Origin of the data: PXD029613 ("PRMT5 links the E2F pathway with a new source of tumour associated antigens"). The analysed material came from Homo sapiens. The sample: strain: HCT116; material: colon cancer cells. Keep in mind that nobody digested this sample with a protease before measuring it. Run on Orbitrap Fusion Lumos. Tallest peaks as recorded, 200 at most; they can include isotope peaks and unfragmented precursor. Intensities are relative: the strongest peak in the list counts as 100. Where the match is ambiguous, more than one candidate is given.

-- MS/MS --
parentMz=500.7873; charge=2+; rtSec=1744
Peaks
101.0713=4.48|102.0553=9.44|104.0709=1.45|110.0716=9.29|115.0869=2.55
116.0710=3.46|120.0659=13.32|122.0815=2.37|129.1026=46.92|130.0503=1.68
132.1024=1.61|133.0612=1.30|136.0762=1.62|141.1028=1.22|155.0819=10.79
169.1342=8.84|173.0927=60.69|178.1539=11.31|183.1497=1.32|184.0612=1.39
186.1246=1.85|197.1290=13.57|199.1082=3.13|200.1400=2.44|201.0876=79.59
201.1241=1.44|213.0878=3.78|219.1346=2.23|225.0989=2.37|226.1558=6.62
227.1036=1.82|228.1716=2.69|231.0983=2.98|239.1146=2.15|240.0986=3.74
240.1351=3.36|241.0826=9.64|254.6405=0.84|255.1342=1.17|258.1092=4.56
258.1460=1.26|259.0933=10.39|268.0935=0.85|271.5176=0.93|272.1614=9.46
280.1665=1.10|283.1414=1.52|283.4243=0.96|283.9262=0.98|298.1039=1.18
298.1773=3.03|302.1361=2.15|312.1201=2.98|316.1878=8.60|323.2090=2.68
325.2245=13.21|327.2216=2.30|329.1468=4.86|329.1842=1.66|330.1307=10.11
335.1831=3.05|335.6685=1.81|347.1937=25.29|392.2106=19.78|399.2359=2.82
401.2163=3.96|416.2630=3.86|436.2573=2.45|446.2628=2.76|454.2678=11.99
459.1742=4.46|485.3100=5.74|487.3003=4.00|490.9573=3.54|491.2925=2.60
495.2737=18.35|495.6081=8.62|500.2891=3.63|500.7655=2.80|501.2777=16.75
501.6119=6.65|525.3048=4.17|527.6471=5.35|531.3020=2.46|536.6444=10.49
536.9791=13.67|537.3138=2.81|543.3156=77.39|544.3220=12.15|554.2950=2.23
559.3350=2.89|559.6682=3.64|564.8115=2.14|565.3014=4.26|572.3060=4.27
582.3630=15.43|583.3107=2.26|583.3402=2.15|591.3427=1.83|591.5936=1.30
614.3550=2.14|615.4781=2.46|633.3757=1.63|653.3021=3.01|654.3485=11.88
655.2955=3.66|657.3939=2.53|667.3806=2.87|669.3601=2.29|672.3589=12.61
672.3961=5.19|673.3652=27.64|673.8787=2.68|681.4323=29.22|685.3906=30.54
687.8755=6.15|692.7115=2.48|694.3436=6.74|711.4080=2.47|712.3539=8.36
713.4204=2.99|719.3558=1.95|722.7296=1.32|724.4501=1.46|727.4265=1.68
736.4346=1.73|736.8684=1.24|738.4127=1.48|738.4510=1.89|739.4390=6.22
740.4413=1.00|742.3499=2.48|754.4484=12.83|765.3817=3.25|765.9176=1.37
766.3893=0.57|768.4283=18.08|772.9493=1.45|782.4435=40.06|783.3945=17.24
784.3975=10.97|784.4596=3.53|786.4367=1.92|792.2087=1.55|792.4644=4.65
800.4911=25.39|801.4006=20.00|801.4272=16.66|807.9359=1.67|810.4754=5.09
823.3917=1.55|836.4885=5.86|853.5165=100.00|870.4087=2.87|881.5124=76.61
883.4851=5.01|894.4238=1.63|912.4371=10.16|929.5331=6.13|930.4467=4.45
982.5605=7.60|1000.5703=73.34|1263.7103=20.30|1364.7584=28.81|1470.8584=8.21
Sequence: AEKKDLPVT (prob. 0.99)
Modifications: none | Chemical formula: C44H77N11O15 | Calculated monoisotopic mass: 999.5601 Da | Error: -0.0 ppm | Explained intensity: 39% | Bond coverage: 7 of 8 | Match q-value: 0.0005 | Protein's organism: Homo sapiens
Peak annotations:
m/z 120.0659: y1
m/z 219.1346: y2
m/z 316.1878: y3
m/z 672.3961: y6
m/z 800.4911: y7
m/z 929.5331: y8
m/z 201.0876: b2
m/z 329.1842: b3
m/z 572.3060: b5
m/z 685.3906: b6
m/z 782.4435: b7
m/z 881.5124: b8
m/z 102.0553: y1-H2O
m/z 201.1241: y2-H2O
m/z 298.1773: y3-H2O
m/z 554.2950: b5-H2O
m/z 667.3806: b6-H2O
m/z 173.0927: a2
m/z 657.3939: a6
m/z 754.4484: a7
m/z 853.5165: a8
m/z 1000.5703: prec
m/z 454.2678: KDLP internal
m/z 485.3100: KKDL internal